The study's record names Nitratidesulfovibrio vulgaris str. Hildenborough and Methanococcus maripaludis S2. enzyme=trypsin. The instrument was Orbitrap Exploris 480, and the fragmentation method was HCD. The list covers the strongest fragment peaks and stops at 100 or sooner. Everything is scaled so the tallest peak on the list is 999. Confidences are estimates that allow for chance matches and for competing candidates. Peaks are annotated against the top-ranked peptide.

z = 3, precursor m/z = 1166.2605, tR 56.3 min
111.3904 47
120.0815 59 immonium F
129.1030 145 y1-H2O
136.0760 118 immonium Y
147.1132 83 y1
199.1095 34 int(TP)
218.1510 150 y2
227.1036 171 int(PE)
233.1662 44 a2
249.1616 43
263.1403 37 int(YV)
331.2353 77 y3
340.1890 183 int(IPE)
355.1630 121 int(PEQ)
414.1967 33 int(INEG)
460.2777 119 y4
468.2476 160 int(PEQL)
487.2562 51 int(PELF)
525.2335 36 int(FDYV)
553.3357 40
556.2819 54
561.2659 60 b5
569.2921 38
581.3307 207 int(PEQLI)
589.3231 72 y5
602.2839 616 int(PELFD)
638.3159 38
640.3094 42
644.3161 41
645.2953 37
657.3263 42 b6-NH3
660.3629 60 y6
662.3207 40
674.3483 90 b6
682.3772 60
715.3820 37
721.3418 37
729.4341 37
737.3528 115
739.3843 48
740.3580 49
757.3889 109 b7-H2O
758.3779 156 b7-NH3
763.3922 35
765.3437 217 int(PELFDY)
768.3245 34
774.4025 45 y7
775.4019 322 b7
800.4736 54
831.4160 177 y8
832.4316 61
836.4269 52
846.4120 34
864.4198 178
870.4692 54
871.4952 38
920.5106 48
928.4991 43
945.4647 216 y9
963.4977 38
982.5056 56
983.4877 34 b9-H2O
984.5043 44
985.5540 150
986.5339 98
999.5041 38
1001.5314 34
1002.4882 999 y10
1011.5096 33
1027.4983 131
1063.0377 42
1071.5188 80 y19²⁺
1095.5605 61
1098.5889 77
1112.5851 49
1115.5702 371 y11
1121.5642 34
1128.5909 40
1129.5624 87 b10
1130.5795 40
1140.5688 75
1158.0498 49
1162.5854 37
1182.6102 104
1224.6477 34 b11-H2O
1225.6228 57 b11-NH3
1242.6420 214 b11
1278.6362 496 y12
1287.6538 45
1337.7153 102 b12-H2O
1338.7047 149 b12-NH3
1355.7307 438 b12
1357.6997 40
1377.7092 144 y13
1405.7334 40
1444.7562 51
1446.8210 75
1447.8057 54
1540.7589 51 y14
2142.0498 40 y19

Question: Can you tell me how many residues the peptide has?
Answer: 31 residues long.

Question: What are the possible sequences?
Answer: FINEGLTPEQLIPELFDYVYLGNGNAEEIAK 99%